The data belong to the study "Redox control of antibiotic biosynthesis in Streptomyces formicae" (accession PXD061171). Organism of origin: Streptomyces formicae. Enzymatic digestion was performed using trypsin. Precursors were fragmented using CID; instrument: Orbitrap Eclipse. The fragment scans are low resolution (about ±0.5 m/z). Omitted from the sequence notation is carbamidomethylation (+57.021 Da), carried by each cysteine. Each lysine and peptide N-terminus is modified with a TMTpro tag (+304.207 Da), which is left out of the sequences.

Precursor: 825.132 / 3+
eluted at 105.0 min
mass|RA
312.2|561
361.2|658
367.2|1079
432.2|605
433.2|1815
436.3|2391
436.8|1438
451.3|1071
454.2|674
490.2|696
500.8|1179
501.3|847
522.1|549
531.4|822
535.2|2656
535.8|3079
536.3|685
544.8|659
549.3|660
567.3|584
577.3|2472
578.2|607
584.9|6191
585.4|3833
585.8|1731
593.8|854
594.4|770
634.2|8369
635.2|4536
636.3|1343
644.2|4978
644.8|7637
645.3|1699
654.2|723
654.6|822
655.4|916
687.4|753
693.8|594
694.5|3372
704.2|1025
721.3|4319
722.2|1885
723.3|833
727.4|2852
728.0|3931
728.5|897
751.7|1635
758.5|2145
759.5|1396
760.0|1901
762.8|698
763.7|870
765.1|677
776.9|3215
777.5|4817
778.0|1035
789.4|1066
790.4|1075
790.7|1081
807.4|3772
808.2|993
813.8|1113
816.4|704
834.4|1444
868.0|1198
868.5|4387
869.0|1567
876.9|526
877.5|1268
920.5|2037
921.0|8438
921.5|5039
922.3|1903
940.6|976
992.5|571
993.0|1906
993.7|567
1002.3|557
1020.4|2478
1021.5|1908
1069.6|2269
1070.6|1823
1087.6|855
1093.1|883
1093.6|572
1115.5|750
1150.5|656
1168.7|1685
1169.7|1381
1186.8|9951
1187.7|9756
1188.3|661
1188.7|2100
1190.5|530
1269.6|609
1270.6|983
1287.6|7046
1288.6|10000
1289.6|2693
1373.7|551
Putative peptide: LLLNLESVPGIVSLSGSEADR
How sure: 0.99
Modified residues: only the fixed ones | Theoretical neutral mass: 2472.3760 Da | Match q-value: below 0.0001 | Neutral mass: 2472.374 Da
Fragment assignments: 1186.8 [b8] | 921.0 [b15(2+)] | 634.2 [y6] | 644.8 [y13(2+)] | 1287.6 [y13] | 921.5 [y9] | 635.2 [y6 M+1] | 721.3 [y7] | 776.9 [b12(2+)] | 727.4 [b11(2+)] | 1020.4 [y10] | 577.3 [y5] | 1069.6 [b7-H2O] | 758.5 [b4] | 1021.5 [y10 M+1] | 993.0 [b17(2+)] | 922.3 [y9 M+1] | 722.2 [y7 M+1] | 1168.7 [b8-H2O] | 834.4 [y8] | 877.5 [b14(2+)] | 704.2 [y7-NH3] | 1270.6 [y13-NH3] | 1093.1 [b19(2+)] | 1087.6 [b7] | 531.4 [b2] | 1115.5 [y11-H2O] | 816.4 [y8-H2O] | 490.2 [y4] | 361.2 [y3] | 578.2 [y5 M+1] | 693.8 [y14(2+)] | 567.3 [y11(2+)] | 1190.5 [y12]